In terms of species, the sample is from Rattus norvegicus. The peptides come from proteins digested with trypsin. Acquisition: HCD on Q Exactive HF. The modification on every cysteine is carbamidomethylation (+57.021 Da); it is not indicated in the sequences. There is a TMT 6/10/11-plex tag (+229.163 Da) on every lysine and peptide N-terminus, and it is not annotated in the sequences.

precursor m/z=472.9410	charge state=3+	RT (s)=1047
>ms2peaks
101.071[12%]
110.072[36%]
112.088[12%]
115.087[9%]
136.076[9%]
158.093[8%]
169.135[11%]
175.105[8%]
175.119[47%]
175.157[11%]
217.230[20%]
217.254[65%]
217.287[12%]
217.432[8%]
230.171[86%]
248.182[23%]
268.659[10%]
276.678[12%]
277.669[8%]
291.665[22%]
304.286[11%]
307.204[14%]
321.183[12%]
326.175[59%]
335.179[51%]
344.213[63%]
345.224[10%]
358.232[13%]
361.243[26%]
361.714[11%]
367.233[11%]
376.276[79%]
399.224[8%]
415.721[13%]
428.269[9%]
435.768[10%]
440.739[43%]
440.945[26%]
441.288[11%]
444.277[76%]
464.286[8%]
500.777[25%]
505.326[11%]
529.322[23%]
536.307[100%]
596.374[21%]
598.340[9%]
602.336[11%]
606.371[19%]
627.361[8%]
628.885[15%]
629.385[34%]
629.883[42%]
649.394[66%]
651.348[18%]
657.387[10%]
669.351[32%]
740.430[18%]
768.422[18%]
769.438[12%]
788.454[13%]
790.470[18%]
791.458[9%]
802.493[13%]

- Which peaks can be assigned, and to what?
  376.276 -> y1 +K | 536.307 -> y2 +C | 268.659 -> y2^2 | 649.394 -> y3 +I | 367.233 -> b1 +H | 291.665 -> b3^2 +TN | 669.351 -> b4 +S | 335.179 -> b4^2 | 768.422 -> b5 +V | 651.348 -> b4-18 | 326.175 -> b4-18^2 | 740.430 -> a5 | 110.072 -> immonium H | 230.171 -> whole tag

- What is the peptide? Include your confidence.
  HTNSVICK (confidence 0.99)

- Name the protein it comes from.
  Sprouty RTK signaling antagonist 4 (Spry4, D3ZJA3), residues 278 to 285.